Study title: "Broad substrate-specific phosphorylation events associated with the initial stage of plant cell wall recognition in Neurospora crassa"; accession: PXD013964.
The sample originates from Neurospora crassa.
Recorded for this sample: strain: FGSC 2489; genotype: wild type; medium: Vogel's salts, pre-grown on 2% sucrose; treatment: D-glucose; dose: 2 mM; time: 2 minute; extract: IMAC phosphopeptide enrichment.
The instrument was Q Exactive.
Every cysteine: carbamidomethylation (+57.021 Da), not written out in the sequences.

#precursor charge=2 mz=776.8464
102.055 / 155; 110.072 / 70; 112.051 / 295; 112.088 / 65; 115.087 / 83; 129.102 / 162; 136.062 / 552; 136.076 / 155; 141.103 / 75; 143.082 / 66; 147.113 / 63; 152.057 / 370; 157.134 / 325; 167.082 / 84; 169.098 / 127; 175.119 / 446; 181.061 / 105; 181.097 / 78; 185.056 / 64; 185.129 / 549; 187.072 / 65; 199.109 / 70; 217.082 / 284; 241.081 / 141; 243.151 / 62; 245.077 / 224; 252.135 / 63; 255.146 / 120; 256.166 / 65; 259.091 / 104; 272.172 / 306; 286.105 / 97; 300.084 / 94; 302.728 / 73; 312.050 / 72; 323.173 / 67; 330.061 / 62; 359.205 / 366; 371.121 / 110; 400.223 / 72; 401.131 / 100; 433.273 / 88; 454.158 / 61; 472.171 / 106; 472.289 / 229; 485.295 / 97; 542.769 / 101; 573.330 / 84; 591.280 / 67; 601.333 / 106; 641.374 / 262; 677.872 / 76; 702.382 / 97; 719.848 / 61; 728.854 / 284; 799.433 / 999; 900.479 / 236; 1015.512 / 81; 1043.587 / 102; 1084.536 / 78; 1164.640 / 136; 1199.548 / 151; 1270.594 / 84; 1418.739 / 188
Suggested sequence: LAADS[Phospho]DTPTELSPR
Assignment confidence: 0.99
Modifications: phosphorylation on S5
Formula: C61H102N17O28P
Intensity explained: 51%
Precursor neutral mass: 1551.678 Da
Order not shown by the fragments: L1-A2, D4-S5
Peak assignments:
102.055 / 155 <immonium E>; 110.072 / 70 <?>; 112.051 / 295 <?>; 112.088 / 65 <immonium R-NH3>; 115.087 / 83 <internal AA-CO>; 129.102 / 162 <?>; 136.062 / 552 <?>; 136.076 / 155 <?>; 141.103 / 75 <?>; 143.082 / 66 <internal AA>; 147.113 / 63 <?>; 152.057 / 370 <?>; 157.134 / 325 <a2>; 167.082 / 84 <?>; 169.098 / 127 <?>; 175.119 / 446 <y1>; 181.061 / 105 <?>; 181.097 / 78 <internal TP-H2O>; 185.056 / 64 <?>; 185.129 / 549 <b2>; 187.072 / 65 <internal AD>; 199.109 / 70 <internal TP>; 217.082 / 284 <internal DT>; 241.081 / 141 <?>; 243.151 / 62 <?>; 245.077 / 224 <?>; 252.135 / 63 <?>; 255.146 / 120 <y2-NH3>; 256.166 / 65 <b3>; 259.091 / 104 <?>; 272.172 / 306 <y2>; 286.105 / 97 <?>; 300.084 / 94 <?>; 302.728 / 73 <?>; 312.050 / 72 <?>; 323.173 / 67 <?>; 330.061 / 62 <?>; 359.205 / 366 <y3>; 371.121 / 110 <?>; 400.223 / 72 <y7(2+)>; 401.131 / 100 <?>; 433.273 / 88 <?>; 454.158 / 61 <?>; 472.171 / 106 <?>; 472.289 / 229 <y4>; 485.295 / 97 <?>; 542.769 / 101 <y10-H3PO4(2+)>; 573.330 / 84 <?>; 591.280 / 67 <?>; 601.333 / 106 <y5>; 641.374 / 262 <?>; 677.872 / 76 <?>; 702.382 / 97 <y6>; 719.848 / 61 <?>; 728.854 / 284 <?>; 799.433 / 999 <y7>; 900.479 / 236 <y8>; 1015.512 / 81 <y9>; 1043.587 / 102 <?>; 1084.536 / 78 <y10-H3PO4>; 1164.640 / 136 <?>; 1199.548 / 151 <y11-H3PO4>; 1270.594 / 84 <y12-H3PO4>; 1418.739 / 188 <?>